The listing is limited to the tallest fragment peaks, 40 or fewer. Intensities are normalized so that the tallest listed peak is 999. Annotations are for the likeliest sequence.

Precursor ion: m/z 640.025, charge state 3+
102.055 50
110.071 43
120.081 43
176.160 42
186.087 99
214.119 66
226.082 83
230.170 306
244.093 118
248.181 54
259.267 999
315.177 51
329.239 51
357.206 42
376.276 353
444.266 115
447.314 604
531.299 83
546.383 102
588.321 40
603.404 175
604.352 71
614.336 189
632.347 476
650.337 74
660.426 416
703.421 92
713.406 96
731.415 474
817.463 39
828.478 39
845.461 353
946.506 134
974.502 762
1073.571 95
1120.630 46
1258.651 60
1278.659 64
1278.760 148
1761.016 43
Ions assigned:
* 974.502 = b7
* 447.314 = y2
* 632.347 = b4
* 731.415 = b5
* 660.426 = y5
* 845.461 = b6
* 376.276 = y1
* 230.170 = intact tag
* 614.336 = b4-H2O
* 603.404 = y4
* 946.506 = a7
* 244.093 = int(NE)
* 444.266 = b2
* 546.383 = y3
* 186.087 = int(NA)
* 713.406 = b5-H2O
* 1073.571 = b8
* 703.421 = a5
* 531.299 = b3
* 226.082 = int(NE-H2O)
* 604.352 = a4
* 214.119 = int(VN)
* 1258.651 = b10
* 329.239 = b1
* 102.055 = immonium E
* 817.463 = a6
* 828.478 = y7-NH3
Potential peptides:
1. (tmt)-VDSTVNEVNAGGVAK(tmt) [99%]
Modified residues: a TMT 6/10/11-plex tag on the N-terminus and a TMT 6/10/11-plex tag on K15
Calculated monoisotopic mass: 1917.0573 Da

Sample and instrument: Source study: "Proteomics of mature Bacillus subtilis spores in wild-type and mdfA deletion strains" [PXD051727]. Organism: Bacillus subtilis PY79. Recorded for this sample: strain: PY79; material: mature spores; extract: high pH reversed-phase peptide fraction; fraction: 3. enzyme=trypsin. Recorded on Orbitrap Fusion.